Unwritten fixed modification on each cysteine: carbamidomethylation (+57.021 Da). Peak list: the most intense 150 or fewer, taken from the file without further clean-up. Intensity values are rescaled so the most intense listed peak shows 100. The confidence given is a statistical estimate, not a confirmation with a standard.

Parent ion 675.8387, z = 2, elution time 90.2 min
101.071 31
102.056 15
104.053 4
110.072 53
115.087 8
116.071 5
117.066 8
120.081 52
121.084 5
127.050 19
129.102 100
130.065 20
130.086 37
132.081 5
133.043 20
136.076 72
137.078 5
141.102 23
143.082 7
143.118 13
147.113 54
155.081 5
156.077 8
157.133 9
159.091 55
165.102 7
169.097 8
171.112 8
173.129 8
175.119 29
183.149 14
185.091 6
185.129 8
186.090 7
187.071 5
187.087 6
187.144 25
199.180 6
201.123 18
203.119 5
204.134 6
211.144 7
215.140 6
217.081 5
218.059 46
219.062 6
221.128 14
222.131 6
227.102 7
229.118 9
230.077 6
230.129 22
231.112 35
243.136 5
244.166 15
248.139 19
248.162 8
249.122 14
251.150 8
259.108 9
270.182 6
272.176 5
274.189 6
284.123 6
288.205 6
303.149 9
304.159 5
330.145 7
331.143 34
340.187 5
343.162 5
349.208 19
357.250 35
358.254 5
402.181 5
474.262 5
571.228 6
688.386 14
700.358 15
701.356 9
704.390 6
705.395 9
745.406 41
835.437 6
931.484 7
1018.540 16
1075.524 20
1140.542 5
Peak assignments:
* 147.113 = y(1)
* 248.162 = y(2)
* 349.208 = y(3)
* 688.386 = y(6)
* 745.406 = y(7)
* 931.484 = y(8)
* 1018.540 = y(9)
* 1075.524 = y(10)
* 129.102 = y(1)-H2O
* 130.086 = y(1)-NH3
* 259.108 = b(2)-NH3
* 402.181 = b(4)-H2O
* 101.071 = a(1)
* 248.139 = a(2)
* 284.123 = GPE internal
* 340.187 = PEI internal
* 102.056 = Imm-E
* 120.081 = Imm-F
* 159.091 = Imm-W
* 121.084 = Imm-F iso1
Interpretation: QFGSWGPEITTK
Match confidence: 0.99
PTMs: none | Molecular formula: C62H91N15O19 | Precursor mass error: +0.9 ppm | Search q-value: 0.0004 | Measured neutral mass: 1349.663 Da | Order taken from the database: Q1-F2, P7-I9

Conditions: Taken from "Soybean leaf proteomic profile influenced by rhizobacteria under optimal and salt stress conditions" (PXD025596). The biological source of the sample is Glycine max. The peptides result from digestion with trypsin. The data come from Q Exactive HF.